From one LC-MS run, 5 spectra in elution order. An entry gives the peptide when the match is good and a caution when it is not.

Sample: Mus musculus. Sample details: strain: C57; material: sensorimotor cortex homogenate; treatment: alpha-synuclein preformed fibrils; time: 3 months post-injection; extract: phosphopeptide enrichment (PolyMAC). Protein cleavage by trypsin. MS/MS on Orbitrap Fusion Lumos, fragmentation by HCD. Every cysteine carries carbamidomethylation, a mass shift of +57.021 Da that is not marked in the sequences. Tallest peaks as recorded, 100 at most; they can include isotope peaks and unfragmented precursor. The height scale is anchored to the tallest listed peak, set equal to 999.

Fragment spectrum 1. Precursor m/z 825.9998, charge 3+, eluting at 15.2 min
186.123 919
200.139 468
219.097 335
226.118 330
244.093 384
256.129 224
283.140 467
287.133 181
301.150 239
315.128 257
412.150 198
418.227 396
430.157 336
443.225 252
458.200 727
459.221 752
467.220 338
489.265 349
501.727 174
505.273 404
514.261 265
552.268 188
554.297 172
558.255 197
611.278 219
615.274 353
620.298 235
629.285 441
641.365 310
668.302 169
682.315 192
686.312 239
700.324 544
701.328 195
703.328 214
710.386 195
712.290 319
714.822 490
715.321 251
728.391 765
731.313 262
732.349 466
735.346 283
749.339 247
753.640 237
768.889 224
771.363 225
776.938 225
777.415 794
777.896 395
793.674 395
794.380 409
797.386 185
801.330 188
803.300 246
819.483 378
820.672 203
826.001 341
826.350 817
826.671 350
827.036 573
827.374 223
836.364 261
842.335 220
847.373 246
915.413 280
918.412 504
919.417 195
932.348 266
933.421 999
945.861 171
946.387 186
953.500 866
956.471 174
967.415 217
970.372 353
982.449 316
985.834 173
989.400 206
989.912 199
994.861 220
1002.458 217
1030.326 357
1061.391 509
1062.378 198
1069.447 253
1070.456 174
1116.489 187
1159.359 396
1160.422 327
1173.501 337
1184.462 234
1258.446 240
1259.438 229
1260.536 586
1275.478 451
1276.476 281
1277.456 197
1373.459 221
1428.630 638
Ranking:
1. SSDPDLSVNSDQES[Phospho]GVEDLSCR (40%)
2. SSDPDLSVNSDQESGVEDLS[Phospho]CR (10%)
3. something else (50%)
Same sequence; the site is what is uncertain.
Peak annotations for the leading candidate:
b6	615.274
parent^3	826.001
b9	915.413
y8-17	918.412
y8-17 iso1	919.417

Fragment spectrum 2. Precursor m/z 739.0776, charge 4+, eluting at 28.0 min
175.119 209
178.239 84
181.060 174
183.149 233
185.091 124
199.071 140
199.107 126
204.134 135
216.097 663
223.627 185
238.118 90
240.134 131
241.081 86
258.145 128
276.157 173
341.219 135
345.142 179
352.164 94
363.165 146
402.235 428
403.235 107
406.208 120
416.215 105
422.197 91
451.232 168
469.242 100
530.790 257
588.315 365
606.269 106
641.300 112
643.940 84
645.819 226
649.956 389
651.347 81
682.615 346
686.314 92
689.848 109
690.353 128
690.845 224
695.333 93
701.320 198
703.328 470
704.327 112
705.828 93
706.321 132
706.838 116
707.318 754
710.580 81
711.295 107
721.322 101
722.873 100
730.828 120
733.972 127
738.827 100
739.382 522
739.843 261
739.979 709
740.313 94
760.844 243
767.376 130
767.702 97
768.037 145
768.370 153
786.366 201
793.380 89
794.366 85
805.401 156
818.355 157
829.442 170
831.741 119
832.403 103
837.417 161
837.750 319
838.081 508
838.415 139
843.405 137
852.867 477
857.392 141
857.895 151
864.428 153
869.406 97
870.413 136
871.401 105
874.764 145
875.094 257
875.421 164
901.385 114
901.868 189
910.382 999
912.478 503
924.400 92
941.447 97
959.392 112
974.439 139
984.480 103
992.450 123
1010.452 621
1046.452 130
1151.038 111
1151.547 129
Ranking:
1. [Acetyl]-MEEGGRDKTPVQSQQPSATT[Phospho]PSGADEK (55%)
2. [Acetyl]-MEEGGRDKTPVQSQQPS[Phospho]ATTPSGADEK (25%)
3. [Acetyl]-MEEGGRDKTPVQSQQPSAT[Phospho]TPSGADEK (5%)
Same sequence; the site is what is uncertain.
Peak annotations for the leading candidate:
y2-18	258.145
y2	276.157
y7^2	352.164
y6	606.269
y7	703.328
y7 iso1	704.327
y8-98	786.366
b14^2	793.380
b15^2	857.392
b15^2 iso1	857.895
b9	1046.452

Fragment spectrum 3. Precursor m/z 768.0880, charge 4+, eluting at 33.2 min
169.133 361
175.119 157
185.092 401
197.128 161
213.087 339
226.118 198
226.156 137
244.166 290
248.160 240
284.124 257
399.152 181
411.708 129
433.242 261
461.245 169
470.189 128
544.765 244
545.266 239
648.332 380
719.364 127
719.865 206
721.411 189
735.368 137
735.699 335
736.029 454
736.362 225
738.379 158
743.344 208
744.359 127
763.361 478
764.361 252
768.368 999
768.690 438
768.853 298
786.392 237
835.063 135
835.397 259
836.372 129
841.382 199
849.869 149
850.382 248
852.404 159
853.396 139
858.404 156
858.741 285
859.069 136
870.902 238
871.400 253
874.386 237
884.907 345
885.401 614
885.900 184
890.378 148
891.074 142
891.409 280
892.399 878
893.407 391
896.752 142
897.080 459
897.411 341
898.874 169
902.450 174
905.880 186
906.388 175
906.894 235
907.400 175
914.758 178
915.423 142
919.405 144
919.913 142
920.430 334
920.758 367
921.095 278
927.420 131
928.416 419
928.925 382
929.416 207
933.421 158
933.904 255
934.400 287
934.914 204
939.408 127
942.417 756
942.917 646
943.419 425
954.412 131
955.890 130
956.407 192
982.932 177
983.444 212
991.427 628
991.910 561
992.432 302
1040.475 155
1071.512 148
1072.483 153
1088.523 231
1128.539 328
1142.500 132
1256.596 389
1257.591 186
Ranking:
1. DPADAS[Phospho]GTRWASSREDAGAPVEDSQGQTK (30%)
2. DPADASGTRWAS[Phospho]SREDAGAPVEDSQGQTK (20%)
3. DPADASGTRWASS[Phospho]REDAGAPVEDSQGQTK (20%)
4. DPADASGT[Phospho]RWASSREDAGAPVEDSQGQTK (15%)
Same sequence; the site is what is uncertain.
Peak annotations for the leading candidate:
a2	185.092
b2	213.087
internal GAP	226.118
y2	248.160
b3	284.124
b4	399.152
y4	433.242
b5	470.189
y10^2	544.765
y10^2 iso1	545.266
y6	648.332
y7	763.361
y7 iso1	764.361
y16-18^2	835.397
y8-18	874.386
y8	892.399
y8 iso1	893.407
b18-98^2	906.894
b18-98^2 iso1	907.400
b19-98^2	942.417
b19-98^2 iso1	942.917
b19-98^2 iso2	943.419
b18^2	955.890
b21-98^2	1040.475
y10	1088.523

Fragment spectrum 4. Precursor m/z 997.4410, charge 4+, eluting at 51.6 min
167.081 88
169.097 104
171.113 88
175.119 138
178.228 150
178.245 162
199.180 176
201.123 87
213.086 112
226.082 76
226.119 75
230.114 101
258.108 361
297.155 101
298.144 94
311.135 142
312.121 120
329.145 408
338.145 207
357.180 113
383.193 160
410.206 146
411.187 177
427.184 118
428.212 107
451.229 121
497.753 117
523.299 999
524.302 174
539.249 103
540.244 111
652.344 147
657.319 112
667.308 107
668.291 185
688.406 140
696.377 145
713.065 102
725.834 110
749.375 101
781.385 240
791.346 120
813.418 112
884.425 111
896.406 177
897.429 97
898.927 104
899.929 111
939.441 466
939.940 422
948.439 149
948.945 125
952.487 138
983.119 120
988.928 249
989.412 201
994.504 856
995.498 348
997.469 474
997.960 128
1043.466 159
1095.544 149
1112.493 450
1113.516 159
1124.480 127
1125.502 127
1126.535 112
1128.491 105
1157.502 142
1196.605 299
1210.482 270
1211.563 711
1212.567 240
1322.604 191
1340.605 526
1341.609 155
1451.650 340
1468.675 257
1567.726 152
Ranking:
1. AEHLGLS[Phospho]GADSDEDPAKSASGGDLNGCVTTPNSPSLHSR (25%)
2. AEHLGLSGADS[Phospho]DEDPAKSASGGDLNGCVTTPNSPSLHSR (20%)
3. AEHLGLSGADSDEDPAKS[Phospho]ASGGDLNGCVTTPNSPSLHSR (5%)
4. AEHLGLSGADSDEDPAKSAS[Phospho]GGDLNGCVTTPNSPSLHSR (5%)
5. something else (45%)
Same sequence; the site is what is uncertain.
Peak annotations for the leading candidate:
y1	175.119
b4^2	226.119
b3	338.145
b4	451.229
y9^2	497.753
y6	696.377
y23^3	781.385
y9	994.504
y10	1095.544
y11	1196.605

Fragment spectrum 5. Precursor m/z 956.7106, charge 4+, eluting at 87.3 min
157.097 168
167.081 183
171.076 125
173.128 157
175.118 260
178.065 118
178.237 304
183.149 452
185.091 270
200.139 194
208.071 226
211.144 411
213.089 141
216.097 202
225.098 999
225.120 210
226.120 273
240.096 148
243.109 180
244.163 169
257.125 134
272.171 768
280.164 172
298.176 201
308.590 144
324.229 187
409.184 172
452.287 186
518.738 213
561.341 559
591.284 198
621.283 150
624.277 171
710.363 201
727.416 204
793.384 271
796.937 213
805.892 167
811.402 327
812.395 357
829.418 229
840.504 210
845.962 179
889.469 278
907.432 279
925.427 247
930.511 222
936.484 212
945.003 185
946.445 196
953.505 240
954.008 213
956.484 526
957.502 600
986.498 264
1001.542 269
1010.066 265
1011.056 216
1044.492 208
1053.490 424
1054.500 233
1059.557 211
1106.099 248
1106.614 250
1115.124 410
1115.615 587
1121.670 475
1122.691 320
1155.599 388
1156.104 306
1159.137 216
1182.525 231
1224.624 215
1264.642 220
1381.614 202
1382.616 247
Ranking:
1. SHPSLSTTNQQMS[Phospho]PIIQS[Phospho]VGSTSSSPALLGIREPR (25%)
2. SHPSLSTTNQQMS[Phospho]PIIQSVGSTSSS[Phospho]PALLGIREPR (20%)
3. SHPSLSTTNQQMS[Phospho]PIIQSVGS[Phospho]TSSSPALLGIREPR (10%)
4. SHPSLSTTNQQMS[Phospho]PIIQSVGSTS[Phospho]SSPALLGIREPR (10%)
5. something else (35%)
Same sequence; the site is what is uncertain.
Peak annotations for the leading candidate:
y1	175.118
b2	225.098
y2	272.171
internal PSL-18	280.164
internal PSL	298.176
internal PII	324.229
b4	409.184
internal PIIQ	452.287
b10-17^2	518.738
y10^2	561.341
b11^2	591.284
y6	727.416
b8-18	793.384
b8	811.402
y7	840.504
b9-18	907.432
b9	925.427
b10	1053.490
b10 iso1	1054.500
y10	1121.670
b13-98	1381.614
b13-98 iso1	1382.616